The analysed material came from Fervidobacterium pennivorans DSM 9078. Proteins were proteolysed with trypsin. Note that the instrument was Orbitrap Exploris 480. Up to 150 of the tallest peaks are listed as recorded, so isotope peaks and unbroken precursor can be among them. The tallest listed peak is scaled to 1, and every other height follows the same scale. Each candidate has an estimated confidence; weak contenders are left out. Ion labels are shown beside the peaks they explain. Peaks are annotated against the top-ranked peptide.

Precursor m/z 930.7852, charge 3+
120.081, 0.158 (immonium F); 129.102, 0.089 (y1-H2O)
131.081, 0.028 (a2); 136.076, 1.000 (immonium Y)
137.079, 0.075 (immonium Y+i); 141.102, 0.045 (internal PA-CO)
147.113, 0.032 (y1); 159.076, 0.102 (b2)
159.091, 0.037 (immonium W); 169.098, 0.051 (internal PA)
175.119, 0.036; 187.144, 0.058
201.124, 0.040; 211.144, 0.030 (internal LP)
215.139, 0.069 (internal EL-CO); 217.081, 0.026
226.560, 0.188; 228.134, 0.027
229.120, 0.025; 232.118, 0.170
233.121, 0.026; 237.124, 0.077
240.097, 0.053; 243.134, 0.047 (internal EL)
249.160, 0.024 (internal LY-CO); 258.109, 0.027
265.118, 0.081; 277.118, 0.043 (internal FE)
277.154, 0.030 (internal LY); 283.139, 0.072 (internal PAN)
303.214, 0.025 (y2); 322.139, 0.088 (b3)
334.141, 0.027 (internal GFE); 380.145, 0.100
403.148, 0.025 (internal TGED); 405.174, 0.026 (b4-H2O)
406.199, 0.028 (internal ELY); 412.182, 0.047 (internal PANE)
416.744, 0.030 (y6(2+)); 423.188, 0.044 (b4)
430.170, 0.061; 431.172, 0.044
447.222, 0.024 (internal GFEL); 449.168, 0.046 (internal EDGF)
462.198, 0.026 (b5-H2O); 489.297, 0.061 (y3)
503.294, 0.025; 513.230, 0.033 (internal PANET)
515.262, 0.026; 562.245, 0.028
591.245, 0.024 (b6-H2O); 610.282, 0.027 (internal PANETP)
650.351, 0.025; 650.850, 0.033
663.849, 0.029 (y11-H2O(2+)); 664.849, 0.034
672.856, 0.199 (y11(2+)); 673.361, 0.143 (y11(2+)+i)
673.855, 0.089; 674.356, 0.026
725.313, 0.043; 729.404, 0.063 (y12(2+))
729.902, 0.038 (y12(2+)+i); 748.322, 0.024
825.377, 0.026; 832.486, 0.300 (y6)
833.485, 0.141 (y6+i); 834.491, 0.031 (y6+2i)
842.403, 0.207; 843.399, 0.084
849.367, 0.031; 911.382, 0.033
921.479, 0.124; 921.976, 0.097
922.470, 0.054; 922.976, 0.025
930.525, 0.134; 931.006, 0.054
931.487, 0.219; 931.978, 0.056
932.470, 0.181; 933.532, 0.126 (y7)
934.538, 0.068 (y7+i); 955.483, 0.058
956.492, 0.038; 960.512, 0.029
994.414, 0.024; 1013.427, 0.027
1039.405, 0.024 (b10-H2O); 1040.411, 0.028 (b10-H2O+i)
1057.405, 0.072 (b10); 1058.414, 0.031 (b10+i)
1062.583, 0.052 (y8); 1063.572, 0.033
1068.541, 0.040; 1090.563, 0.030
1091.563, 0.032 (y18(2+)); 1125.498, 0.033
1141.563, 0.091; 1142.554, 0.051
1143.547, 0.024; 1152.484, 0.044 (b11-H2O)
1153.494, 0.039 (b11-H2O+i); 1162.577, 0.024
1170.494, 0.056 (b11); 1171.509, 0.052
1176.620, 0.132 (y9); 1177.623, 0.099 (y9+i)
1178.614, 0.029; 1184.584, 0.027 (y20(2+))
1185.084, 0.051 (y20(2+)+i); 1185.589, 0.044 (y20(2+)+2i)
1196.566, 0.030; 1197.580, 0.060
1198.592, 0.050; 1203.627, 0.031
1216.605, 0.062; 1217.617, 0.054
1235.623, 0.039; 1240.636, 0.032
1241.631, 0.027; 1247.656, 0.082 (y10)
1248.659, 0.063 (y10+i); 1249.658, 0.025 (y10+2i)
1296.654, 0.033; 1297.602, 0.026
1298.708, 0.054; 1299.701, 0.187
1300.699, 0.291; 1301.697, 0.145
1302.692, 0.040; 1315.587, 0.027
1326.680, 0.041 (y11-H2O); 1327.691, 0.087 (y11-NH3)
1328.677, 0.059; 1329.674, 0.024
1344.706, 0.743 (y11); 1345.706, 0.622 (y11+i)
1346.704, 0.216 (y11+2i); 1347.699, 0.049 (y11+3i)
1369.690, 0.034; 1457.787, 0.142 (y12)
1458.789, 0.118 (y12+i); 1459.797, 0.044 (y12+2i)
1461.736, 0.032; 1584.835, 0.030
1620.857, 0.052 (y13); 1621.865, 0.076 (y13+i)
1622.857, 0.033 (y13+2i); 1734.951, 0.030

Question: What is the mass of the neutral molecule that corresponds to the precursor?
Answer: 2789.334 Da, obtained as 3 × (m/z − 1.00728).

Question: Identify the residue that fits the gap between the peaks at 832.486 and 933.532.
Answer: Taking the difference yields 101.046, in agreement with threonine (T), residue mass 101.048.

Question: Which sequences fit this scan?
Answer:
* TGYTGEDGFELYLPANETPFVWRK (prob. 99%)
Probable co-eluting peptide: TYDIEVWLPSYNAYK/2 at m/z 931.45, with b2 (265.12), b3 (380.15), y7 (842.40), y8 (955.48), y9 (1141.56), y10 (1240.64)